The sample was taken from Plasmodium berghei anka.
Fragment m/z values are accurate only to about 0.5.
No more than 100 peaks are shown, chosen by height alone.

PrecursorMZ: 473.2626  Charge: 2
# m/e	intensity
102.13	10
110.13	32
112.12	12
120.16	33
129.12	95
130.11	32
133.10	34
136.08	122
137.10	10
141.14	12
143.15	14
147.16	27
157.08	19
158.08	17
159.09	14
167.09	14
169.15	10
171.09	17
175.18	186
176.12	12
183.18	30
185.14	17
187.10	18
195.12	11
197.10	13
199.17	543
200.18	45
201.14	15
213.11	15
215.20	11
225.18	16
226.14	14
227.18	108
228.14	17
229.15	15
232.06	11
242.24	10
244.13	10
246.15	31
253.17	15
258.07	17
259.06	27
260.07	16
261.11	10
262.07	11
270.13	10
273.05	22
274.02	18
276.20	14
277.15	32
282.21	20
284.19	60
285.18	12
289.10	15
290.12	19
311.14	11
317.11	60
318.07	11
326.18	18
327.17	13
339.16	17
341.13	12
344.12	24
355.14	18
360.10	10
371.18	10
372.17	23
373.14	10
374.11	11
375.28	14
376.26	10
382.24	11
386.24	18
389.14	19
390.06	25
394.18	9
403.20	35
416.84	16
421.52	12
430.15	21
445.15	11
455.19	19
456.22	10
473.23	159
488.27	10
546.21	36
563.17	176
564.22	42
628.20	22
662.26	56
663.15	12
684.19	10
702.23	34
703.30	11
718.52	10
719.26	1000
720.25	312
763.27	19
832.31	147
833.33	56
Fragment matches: y1 +R (175.18) | y3 +ID (403.20) | y4 +C(+57.02) (563.17) | y4++ (282.21) | y5 +V (662.26) | y6 +G (719.26) | y7 +I (832.31) | b2 +II (227.18) | b3 +G (284.19) | y4-NH3 (546.21) | y6-NH3 (702.23) | a2 (199.17) | y4 isotope (564.22) | y5 isotope (663.15) | y6-NH3 isotope (703.30) | y6 isotope (720.25) | y7 isotope (833.33)
Best hit: IIGVC(+57.02)IDR (prob. 99%)
Monoisotopic mass: 944.5113 Da
Precursor mass error: -0.7 ppm
Explained intensity: 62%
Stretches of unproven order: I6-D7